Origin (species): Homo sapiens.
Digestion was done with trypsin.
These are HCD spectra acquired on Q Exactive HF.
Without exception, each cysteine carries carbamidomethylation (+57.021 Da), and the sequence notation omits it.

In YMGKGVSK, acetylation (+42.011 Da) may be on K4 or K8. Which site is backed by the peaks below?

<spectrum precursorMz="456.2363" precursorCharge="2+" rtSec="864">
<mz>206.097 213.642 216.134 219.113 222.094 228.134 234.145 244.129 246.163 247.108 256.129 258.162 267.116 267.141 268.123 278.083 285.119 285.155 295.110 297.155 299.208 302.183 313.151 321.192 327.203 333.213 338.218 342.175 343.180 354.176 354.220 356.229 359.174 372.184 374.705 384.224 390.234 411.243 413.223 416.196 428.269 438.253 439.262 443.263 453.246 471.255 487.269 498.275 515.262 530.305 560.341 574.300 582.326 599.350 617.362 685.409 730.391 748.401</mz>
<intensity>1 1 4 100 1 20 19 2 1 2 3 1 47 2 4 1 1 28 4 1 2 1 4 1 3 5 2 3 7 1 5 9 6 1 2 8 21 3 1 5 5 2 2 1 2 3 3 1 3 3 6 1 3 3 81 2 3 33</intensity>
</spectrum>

Supporting ion data: y2 at 234.145, y3 at 333.213 and y4 at 390.234. Fit: K4, not K8. The modification is on K4: YMGK(ac)GVSK.

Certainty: 99%
Peak labels: 216.134 -> y2-H2O, 228.134 -> int. GK(ac), 234.145 -> y2, 244.129 -> int. GVS, 267.116 -> a2, 285.155 -> int. GK(ac)G, 295.110 -> b2, 327.203 -> int. K(ac)GV, 333.213 -> y3, 359.174 -> int. MGK(ac), 374.705 -> y7++, 384.224 -> int. GK(ac)GV, 390.234 -> y4, 416.196 -> int. MGK(ac)G, 560.341 -> y5, 599.350 -> y6-H2O, 617.362 -> y6, 730.391 -> y7-H2O, 748.401 -> y7